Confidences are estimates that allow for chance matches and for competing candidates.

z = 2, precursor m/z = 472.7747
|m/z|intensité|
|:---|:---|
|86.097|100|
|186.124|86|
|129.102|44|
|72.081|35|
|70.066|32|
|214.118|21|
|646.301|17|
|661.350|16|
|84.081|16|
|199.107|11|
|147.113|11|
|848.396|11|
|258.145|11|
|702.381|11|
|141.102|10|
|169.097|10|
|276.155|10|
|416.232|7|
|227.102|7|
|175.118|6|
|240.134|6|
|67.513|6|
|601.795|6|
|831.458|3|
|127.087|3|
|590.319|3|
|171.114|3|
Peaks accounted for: imm. K-NH3 84.081; imm. L/I 86.097; y(1)-H2O 129.102; y(1) 147.113; b(2) 171.114; y(2)-H2O 258.145; y(2) 276.155; y(8)²⁺ 416.232; y(5) 590.319; y(6) 661.350; y(8) 831.458
Match: LGLAAKDEK (99%)
PTMs: none
Elemental formula: C41H73N11O14
Calculated monoisotopic mass: 943.5338 Da
Share of listed intensity explained: 45%
Protein's organism: Pseudomonas putida

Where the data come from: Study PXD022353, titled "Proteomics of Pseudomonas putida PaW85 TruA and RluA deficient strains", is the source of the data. Sample from Pseudomonas putida KT2440. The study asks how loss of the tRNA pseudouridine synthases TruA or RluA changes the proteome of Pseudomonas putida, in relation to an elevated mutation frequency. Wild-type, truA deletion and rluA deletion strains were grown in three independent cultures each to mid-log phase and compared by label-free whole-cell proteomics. Sample details: strain: PaW85 (KT2440 isogenic); material: whole cells; genotype: truA deletion; medium: M9 glucose + casamino acids; time: mid-log phase. Proteins were cut into peptides with trypsin. MS/MS acquired on LTQ Orbitrap XL.